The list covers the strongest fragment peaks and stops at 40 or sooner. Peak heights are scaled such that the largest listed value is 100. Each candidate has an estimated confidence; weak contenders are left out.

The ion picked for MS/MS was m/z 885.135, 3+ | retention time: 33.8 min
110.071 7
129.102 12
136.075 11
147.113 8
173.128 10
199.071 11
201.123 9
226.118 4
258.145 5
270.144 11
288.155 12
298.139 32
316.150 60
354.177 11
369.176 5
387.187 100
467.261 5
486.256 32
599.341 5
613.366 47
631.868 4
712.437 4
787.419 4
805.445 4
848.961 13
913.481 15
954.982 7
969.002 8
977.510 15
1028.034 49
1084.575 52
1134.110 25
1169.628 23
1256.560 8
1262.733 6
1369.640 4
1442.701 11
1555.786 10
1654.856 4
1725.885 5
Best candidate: (ac)-SSVAVLTQESFAEHRSGLVPQQIK, probability 0.99
Modifications: acetylation on the N-terminus
Theoretical neutral mass: 2652.3871 Da
Backbone bonds with an ion: 12 of 23
Source protein: Vigilin (HDLBP, Q00341)
Protein positions: 2-25
Measured neutral mass: 2652.383 Da
Peak identities:
147.113	y(1)
613.366	y(5)
712.437	y(6)
1262.733	y(11)
631.868	y(11)^2
805.445	y(14)^2
848.961	y(15)^2
913.481	y(16)^2
977.510	y(17)^2
1028.034	y(18)^2
1084.575	y(19)^2
1134.110	y(20)^2
1169.628	y(21)^2
316.150	b(3)
387.187	b(4)
486.256	b(5)
599.341	b(6)
129.102	y(1)-18
969.002	y(17)-17^2
199.071	b(2)-18
298.139	b(3)-18
369.176	b(4)-18
288.155	a(3)
226.118	internal PQ
258.145	internal SVA
354.177	internal PQQ
467.261	internal PQQI
110.071	imm(H)

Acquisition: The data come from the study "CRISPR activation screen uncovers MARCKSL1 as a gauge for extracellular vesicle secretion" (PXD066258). The sample was obtained from Homo sapiens. TurboID streptavidin pull-down gel bands; reduction, alkylation, in-gel trypsin digestion. Enzymatic digestion was performed using trypsin. For these spectra the fragmentation method was HCD.